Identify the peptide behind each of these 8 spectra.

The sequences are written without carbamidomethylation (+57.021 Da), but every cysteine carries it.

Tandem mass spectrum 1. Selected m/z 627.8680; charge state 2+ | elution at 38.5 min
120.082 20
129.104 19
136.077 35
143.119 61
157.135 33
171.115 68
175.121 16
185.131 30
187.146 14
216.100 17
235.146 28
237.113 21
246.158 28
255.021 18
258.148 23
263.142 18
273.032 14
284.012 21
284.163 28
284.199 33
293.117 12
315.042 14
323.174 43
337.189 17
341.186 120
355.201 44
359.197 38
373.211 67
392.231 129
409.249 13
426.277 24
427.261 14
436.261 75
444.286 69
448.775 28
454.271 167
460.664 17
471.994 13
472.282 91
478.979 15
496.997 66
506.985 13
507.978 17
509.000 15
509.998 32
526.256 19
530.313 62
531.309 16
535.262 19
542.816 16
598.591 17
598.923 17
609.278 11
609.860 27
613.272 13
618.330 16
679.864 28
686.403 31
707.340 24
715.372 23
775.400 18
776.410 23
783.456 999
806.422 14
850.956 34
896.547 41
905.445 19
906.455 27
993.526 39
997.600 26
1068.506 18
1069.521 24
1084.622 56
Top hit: AVSTLPGVGQVAR (confidence 99%)
Assignments:
y1 +R 175.12
y2 +A 246.16
y5 +GQV 530.31
y7 +GV 686.40
y8 +P 783.46
y8++ 392.23
y9 +L 896.55
y9++ 448.78
y10 +T 997.60
y11 +S 1084.62
y11++ 542.82
b2 +AV 171.12
b3 +S 258.15
b4 +T 359.20
b5 +L 472.28
b4-H2O 341.19
b5-H2O 454.27
a2 143.12
a5 444.29

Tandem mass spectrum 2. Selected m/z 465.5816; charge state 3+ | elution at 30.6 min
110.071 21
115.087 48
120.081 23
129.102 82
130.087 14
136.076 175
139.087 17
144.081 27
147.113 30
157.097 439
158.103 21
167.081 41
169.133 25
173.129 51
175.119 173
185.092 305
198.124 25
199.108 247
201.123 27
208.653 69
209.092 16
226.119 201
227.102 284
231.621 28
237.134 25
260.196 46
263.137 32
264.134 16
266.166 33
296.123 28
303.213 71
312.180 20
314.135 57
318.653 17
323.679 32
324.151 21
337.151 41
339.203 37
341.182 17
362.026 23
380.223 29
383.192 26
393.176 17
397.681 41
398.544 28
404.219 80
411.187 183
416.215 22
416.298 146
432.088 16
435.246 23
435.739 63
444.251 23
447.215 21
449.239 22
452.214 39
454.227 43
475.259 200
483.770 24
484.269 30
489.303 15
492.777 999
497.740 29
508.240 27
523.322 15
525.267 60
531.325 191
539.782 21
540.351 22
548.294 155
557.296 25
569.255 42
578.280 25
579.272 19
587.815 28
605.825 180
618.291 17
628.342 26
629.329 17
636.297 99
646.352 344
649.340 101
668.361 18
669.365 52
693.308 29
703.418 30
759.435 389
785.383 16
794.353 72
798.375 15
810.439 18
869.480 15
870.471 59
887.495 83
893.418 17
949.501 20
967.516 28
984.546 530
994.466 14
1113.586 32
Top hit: PSPEPQLDDIKR (confidence 99%)
Assignments:
y1 +R 175.12
y2 +K 303.21
y3 +I 416.30
y3++ 208.65
y4 +D 531.33
y4++ 266.17
y5 +D 646.35
y5++ 323.68
y6 +L 759.44
y6++ 380.22
y7 +Q 887.50
y7++ 444.25
y8 +P 984.55
y8++ 492.78
y9 +E 1113.59
y9++ 557.30
y10++ +P 605.83
y10+++ 404.22
y11++ +S 649.34
b2 +PS 185.09
b4 +PE 411.19
b5 +P 508.24
b6 +Q 636.30
y5-H2O 628.34
y5-NH3 629.33
y7-H2O 869.48
y7-NH3 870.47
y7-H2O++ 435.25
y7-NH3++ 435.74
y8-NH3 967.52
y8-H2O++ 483.77
y8-NH3++ 484.27
y9-H2O++ 548.29
b2-H2O 167.08
b3-H2O 264.13
b4-H2O 393.18
b6-H2O 618.29
a2 157.10
a4 383.19
internal PQ-CO 198.12
internal PE-CO 199.11
internal PE-H2O 209.09
internal PQ 226.12
internal PE 227.10
internal SPE-H2O 296.12
internal SPE 314.14
internal PQL 339.20
internal PEPQ 452.21
internal PQLD 454.23
internal PQLDD 569.26
a2 13C 158.10

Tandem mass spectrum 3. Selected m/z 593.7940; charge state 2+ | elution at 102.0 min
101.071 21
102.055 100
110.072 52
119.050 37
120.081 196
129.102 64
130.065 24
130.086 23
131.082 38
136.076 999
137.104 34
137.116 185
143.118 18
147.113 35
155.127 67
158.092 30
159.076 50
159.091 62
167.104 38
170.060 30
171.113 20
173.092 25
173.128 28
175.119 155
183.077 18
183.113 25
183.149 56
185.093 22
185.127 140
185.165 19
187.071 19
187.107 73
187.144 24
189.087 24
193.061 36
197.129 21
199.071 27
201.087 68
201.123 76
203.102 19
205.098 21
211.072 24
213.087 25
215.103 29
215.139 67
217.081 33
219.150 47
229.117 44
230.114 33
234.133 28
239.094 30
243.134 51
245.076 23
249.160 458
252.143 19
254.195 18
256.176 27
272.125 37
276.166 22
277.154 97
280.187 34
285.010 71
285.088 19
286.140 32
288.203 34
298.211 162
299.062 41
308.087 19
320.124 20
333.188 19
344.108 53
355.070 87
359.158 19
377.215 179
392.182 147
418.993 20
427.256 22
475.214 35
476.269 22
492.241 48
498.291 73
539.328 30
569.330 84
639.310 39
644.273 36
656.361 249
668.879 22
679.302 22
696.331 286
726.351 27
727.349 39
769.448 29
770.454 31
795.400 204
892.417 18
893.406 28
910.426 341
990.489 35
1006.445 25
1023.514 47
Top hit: YLDVGFDTTR (confidence 99%)
Assignments:
y1 +R 175.12
y2 +T 276.17
y3 +T 377.22
y4 +D 492.24
y5 +F 639.31
y6 +G 696.33
y7 +V 795.40
y8 +D 910.43
y9 +L 1023.51
b2 +YL 277.15
b3 +D 392.18
y1-NH3 158.09
y4-NH3 475.21
y6-NH3 679.30
y8-H2O 892.42
b8-H2O 893.41
a2 249.16
internal TT-H2O 185.09
internal DV-CO 187.11
internal DT-CO 189.09
internal DT-H2O 199.07
internal LD-CO 201.12
internal TT 203.10
internal GF 205.10
internal DV 215.10
internal DT 217.08
internal LD 229.12
internal DVG 272.13
internal GFD 320.12
imm(F) 120.08
imm(Y) 136.08

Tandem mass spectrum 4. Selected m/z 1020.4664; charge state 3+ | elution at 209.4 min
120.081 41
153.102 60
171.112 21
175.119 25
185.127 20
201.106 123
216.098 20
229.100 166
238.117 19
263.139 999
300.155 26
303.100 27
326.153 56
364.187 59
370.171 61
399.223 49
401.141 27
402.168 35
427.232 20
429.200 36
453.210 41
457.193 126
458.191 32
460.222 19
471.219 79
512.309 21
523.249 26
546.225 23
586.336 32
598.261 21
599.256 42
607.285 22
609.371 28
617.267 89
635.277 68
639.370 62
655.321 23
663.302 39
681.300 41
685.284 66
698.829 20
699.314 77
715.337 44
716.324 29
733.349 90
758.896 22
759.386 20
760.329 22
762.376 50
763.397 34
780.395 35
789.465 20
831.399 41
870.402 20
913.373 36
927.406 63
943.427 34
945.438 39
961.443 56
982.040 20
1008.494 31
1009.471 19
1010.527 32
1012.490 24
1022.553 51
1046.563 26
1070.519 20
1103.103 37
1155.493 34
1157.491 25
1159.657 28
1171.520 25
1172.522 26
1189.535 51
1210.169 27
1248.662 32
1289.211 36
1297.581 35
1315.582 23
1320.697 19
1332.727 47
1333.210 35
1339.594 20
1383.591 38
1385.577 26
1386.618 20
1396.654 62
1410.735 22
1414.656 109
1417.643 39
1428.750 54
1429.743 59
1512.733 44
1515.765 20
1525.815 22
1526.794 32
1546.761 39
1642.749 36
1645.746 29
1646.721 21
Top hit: GGSGGFTAPVGGPDGTVPMPMPMPMPSANTPF (confidence 90%)
Assignments:
y2 +PF 263.14
y3 +T 364.19
y7 733.35
y9 +PM 961.44
y11 +PM 1189.54
y13 +PM 1417.64
b8 635.28
b10 +PV 831.40
b12 +GG 945.44
b16 1315.58
b17 +V 1414.66
b19 +PM 1642.75
y4-H2O 460.22
y7-H2O 715.34
y7-NH3 716.32
y9-H2O 943.43
y11-H2O 1171.52
y11-NH3 1172.52
b7-H2O 546.23
b8-H2O 617.27
b11-H2O 870.40
b16-H2O 1297.58
b17-H2O 1396.65
a8 607.29
internal PM-CO 201.11
internal NT 216.10
internal PM 229.10
internal PMP 326.15
internal PSAN 370.17
internal PMPM 457.19
internal PSANT 471.22
internal PVGGPD 523.25
internal PMPSAN 598.26
internal PMPMPM 685.28
imm(F) 120.08

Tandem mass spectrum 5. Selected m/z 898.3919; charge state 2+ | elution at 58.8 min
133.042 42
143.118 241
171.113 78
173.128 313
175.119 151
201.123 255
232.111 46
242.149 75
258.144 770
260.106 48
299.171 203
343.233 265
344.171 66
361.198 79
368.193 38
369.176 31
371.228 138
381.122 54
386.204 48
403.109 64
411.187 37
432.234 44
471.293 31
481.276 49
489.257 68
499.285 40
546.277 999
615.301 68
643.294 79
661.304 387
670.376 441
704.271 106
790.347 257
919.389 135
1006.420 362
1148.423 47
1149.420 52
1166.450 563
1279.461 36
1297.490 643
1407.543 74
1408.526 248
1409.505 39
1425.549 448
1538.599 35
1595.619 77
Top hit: SLGIQMCSEEN[Deamidated]GGAWR (confidence 99%)
Assignments:
y1 +R 175.12
y2 +W 361.20
y3 +A 432.23
y4 +G 489.26
y5 +G 546.28
y6 +N[Deamidated] 661.30
y8 +EE 919.39
y10 +CS 1166.45
y11 +M 1297.49
y12 +Q 1425.55
b2 +SL 201.12
b3 +G 258.14
b4 +I 371.23
b5 +Q 499.29
y2-NH3 344.17
y10-NH3 1149.42
y12-H2O 1407.54
y12-NH3 1408.53
y12-H2O++ 704.27
b5-H2O 481.28
a2 173.13
a4 343.23
a5 471.29
internal LG-CO 143.12
internal LG 171.11
internal QM-CO 232.11
internal IQ 242.15
internal QM 260.11
internal GIQ 299.17
imm(C(cam)) 133.04

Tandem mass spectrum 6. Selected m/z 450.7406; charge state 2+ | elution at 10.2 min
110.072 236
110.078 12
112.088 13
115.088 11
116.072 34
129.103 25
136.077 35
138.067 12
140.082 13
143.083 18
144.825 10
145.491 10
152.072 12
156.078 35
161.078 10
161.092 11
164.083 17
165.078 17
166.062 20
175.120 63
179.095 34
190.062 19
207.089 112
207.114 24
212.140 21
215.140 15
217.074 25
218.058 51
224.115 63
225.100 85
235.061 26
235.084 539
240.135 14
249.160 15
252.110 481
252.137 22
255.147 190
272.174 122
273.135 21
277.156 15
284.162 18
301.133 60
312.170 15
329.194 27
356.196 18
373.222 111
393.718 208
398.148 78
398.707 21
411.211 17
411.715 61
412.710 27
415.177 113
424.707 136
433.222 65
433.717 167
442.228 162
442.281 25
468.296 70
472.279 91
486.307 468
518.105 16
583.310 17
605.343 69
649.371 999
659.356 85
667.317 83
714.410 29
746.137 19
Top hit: NHYLTPR (confidence 99%)
Assignments:
y1 +R 175.12
y2 +P 272.17
y3 +T 373.22
y4 +L 486.31
y5 +Y 649.37
y6++ +H 393.72
b2 +NH 252.11
b3 +Y 415.18
y2-NH3 255.15
y3-NH3 356.20
y4-H2O 468.30
b2-NH3 235.08
b3-NH3 398.15
a2 224.12
p-NH3++ 442.23
internal LT 215.14
internal YL-CO 249.16
internal HY-CO 273.14
internal YL 277.16
internal HY 301.13
imm(H) 110.07
imm(R-NH3) 112.09
imm(Y) 136.08

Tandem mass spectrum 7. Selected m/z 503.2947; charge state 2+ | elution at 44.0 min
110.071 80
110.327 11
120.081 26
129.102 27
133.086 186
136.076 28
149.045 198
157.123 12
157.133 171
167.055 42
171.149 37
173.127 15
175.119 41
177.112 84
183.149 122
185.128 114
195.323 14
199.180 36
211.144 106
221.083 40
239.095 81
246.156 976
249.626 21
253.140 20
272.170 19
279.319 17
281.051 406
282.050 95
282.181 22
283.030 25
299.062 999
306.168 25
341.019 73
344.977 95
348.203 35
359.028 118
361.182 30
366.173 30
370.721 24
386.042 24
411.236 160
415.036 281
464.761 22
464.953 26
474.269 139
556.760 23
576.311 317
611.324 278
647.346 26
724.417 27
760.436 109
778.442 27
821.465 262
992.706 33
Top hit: LAPLHLDAR (confidence 99%)
Assignments:
y1 +R 175.12
y2 +A 246.16
y3 +D 361.18
y4 +L 474.27
y5 +H 611.32
y5++ 306.17
y6 +L 724.42
y7 +P 821.47
y7++ 411.24
b2 +LA 185.13
b3 +P 282.18
b7 760.44
a2 157.13
internal PLH 348.20
internal PLHLD 576.31
imm(H) 110.07

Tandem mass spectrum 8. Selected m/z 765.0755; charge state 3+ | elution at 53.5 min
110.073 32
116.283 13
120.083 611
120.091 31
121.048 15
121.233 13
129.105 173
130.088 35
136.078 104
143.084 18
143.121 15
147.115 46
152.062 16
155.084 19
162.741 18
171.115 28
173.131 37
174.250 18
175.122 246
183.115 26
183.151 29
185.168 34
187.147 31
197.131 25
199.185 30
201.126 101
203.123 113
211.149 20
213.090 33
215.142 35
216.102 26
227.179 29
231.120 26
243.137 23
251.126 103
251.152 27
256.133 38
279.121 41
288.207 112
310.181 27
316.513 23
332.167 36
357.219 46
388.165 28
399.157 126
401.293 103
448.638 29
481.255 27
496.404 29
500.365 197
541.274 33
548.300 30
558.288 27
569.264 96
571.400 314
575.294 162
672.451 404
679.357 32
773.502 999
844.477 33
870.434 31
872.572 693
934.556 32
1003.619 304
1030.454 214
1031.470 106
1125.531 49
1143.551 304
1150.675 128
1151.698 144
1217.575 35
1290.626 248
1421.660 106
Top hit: KEVSMPDADGLFMVTTAVIIR (confidence 99%)
Assignments:
y1 +R 175.12
y2 +I 288.21
y3 +I 401.29
y4 +V 500.37
y5 +A 571.40
y6 +T 672.45
y7 +T 773.50
y8 +V 872.57
y9 +M 1003.62
y10 +F 1150.68
b3 +KEV 357.22
b5 +SM 575.29
b11 1143.55
b12 +F 1290.63
b13 +M 1421.66
b11-H2O 1125.53
internal GL-CO 143.12
internal GL 171.12
internal VT-CO 173.13
internal VT-H2O 183.12
internal II-CO 199.19
internal VT 201.13
internal MV-CO 203.12
internal PD 213.09
internal II 227.18
internal MV 231.12
internal FM-CO 251.13
internal FM 279.12
internal MVT 332.17
internal PDAD 399.16
internal PDADGL 569.26
imm(F) 120.08

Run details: Organism of origin: Homo sapiens. Precursor fragmentation: HCD.